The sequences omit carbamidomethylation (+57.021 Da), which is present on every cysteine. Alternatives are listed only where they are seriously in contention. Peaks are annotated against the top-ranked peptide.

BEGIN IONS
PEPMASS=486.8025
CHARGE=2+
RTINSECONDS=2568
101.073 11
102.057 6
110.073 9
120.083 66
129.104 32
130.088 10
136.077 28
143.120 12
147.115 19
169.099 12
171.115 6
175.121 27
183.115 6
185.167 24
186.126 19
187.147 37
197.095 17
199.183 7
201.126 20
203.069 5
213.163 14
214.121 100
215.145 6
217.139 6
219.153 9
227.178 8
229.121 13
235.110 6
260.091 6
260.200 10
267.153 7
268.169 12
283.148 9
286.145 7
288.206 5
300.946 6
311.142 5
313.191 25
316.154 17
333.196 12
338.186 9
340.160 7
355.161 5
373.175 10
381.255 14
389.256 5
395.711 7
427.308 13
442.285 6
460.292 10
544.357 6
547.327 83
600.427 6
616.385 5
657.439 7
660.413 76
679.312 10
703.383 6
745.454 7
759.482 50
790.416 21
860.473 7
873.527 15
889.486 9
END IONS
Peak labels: 175.121 -> y1; 183.115 -> IS-18 internal; 185.167 -> VI-28 internal; 186.126 -> a2; 197.095 -> b2-17; 201.126 -> IS internal; 213.163 -> VI internal; 214.121 -> b2; 288.206 -> y2; 313.191 -> b3; 389.256 -> y3; 442.285 -> y4-18; 460.292 -> y4; 547.327 -> y5; 660.413 -> y6; 759.482 -> y7; 873.527 -> y8
Peptide: VNVISATIR
Probability: 99%
PTMs: none; Precursor mass error: +14.4 ppm; Share of listed intensity explained: 48%; Precursor neutral mass: 971.590 Da

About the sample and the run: Sample conditions: material: bacterial cells; medium: meat simulation medium; time: exponential growth phase. Enzyme: trypsin. For these measurements the instrument was Q Exactive HF-X and fragmentation was done by HCD.